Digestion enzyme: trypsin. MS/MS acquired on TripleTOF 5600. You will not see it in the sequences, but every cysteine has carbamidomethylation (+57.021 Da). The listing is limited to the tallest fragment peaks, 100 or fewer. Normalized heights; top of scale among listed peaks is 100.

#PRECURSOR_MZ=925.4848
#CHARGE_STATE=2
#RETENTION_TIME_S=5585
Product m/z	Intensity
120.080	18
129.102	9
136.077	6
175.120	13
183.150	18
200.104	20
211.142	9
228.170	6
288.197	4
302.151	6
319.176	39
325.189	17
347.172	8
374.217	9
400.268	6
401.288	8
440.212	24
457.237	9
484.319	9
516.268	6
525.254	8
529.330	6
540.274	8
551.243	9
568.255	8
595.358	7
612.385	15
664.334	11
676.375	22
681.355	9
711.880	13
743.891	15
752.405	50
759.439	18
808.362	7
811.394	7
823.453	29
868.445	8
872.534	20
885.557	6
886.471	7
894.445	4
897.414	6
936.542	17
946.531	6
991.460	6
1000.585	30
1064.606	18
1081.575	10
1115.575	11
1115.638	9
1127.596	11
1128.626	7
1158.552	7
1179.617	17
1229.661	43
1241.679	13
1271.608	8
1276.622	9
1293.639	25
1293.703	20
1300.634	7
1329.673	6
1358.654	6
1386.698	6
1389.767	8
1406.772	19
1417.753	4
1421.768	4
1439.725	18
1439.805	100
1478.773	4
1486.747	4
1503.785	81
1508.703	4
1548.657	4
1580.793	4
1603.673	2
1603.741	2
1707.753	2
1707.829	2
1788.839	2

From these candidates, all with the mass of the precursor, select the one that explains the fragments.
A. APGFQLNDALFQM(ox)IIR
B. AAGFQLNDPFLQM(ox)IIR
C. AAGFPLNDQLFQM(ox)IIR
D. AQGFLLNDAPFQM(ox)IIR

C, that is, AAGFPLNDQLFQM(ox)IIR. How many b and y ions does each candidate match? 6 for A, 9 for B, 14 for C and 6 for D.

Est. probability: 99%
Ion assignments: y1 +R (175.120), y2 +I (288.197), y3 +I (401.288), y5 +QM(ox) (676.375), y6 +F (823.453), y7 +L (936.542), y8 +Q (1064.606), y9 +D (1179.617), y10 +N (1293.639), y11 +L (1406.772), y12 +P (1503.785), y12++ (752.405), b3 +AAG (200.104), b4 +F (347.172), y5-CH4SO (612.385), y7-CH4SO (872.534), y10-CH4SO (1229.661), y10-NH3 (1276.622), y12-CH4SO (1439.805), y12-NH3 (1486.747), y12-NH3++ (743.891), b9-NH3 (897.414), a4 (319.176), internal GFP (302.151), internal PLN (325.189), internal PLND (440.212), internal PLNDQL (681.355), Imm-F (120.080)